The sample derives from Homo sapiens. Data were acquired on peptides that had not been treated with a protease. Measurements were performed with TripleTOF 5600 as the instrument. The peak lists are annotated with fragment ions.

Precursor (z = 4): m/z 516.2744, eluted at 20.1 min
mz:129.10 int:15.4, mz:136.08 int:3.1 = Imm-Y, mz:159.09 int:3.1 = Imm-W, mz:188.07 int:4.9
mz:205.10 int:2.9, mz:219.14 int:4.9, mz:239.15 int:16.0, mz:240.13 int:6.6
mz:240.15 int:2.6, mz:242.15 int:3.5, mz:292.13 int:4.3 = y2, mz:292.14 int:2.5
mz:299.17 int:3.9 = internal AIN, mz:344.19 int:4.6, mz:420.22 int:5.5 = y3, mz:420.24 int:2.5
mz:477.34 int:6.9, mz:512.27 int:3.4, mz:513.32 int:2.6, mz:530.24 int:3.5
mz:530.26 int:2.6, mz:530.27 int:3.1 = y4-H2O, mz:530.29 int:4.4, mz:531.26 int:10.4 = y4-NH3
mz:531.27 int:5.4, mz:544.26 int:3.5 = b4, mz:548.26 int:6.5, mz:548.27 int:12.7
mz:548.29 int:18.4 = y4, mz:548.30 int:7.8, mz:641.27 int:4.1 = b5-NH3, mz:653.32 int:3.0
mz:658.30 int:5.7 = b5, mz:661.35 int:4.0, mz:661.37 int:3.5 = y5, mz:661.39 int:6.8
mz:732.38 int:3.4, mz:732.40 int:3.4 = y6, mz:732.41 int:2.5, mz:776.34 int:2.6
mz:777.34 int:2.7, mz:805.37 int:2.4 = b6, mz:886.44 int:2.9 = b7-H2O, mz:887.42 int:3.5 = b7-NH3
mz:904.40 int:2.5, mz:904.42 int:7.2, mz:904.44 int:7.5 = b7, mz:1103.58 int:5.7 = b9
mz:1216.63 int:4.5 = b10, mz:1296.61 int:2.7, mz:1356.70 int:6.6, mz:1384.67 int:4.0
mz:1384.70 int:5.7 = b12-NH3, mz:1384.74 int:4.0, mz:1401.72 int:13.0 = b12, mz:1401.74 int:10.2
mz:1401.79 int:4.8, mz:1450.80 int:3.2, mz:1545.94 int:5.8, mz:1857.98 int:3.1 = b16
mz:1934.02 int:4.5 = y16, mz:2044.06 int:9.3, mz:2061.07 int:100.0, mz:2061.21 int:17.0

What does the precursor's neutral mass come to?
2061.068 Da [(m/z − 1.00728) × 4].

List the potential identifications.
#1 KYDHNFVKAINAIQKSW 99%

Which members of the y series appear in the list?
y2, y3, y4, y5, y6 and y16.